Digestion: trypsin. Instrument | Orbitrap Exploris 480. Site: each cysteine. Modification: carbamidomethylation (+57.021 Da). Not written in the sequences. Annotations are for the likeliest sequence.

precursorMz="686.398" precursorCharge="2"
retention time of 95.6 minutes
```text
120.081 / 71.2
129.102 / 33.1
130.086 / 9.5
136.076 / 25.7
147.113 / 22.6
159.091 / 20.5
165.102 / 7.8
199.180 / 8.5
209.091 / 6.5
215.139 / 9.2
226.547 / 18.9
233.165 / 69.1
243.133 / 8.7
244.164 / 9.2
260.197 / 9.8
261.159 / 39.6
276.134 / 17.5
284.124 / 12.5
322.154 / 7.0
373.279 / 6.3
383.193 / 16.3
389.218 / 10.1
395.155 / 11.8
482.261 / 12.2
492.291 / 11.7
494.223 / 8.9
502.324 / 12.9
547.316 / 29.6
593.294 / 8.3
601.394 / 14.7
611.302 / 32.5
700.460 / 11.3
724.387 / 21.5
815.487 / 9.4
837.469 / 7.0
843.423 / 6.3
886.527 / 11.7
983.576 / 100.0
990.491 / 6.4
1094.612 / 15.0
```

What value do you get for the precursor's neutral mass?
The neutral mass is 1370.781 Da, from (m/z − 1.00728) × 2.

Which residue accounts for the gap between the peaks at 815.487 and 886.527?
The spacing of 71.040 matches alanine (A), whose residue mass is 71.037.

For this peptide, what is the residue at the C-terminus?
That is lysine (K).

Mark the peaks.
147.113: y1
260.197: y2
373.279: y3
502.324: y4
601.394: y5
700.460: y6
815.487: y7
886.527: y8
983.576: y9
492.291: y9 2+
261.159: b2
389.218: b3
129.102: y1-H2O
130.086: y1-NH3
1094.612: y10-NH3
547.316: y10-H2O 2+
233.165: a2
215.139: int. EI-CO
243.133: int. EI
276.134: int. FQ
284.124: int. PAD
383.193: int. PADV
482.261: int. PADVV
611.302: int. PADVVE
120.081: immonium F

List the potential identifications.
1. LFQPADVVEILK - high, 99%